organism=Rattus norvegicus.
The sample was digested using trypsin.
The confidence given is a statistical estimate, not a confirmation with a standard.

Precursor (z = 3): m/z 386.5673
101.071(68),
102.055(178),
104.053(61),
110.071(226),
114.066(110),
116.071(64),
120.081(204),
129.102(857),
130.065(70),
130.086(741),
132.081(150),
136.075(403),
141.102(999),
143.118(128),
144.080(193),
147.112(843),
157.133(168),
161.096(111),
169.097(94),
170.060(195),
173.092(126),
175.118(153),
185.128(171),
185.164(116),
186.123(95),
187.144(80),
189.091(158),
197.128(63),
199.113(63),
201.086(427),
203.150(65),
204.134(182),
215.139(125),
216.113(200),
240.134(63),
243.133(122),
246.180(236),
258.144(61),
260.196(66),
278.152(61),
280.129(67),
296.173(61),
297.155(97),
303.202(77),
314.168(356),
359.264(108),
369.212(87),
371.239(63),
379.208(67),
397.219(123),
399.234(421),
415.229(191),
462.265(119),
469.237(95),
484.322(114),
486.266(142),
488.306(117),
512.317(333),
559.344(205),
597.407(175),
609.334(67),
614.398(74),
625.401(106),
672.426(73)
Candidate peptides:
- [Carbamidomethyl]-KQTALAELVK (confidence 85%)
Modified residues: carbamidomethylation on the N-terminus; Chemical formula: C51H92N14O16; Mass error: -1.3 ppm; Intensity explained: 39%
Fragment assignments:
immonium Q: 101.071
immonium E: 102.055
y1-18: 129.102
y1-17: 130.086
y1: 147.112
b1: 186.123
b3-18(2+): 199.113
y2: 246.180
b2-18: 296.173
b2-17: 297.155
int(LAE): 314.168
y3: 359.264
b3-18: 397.219
b3: 415.229
b4-17: 469.237
b4: 486.266
y4: 488.306
y5: 559.344
y6: 672.426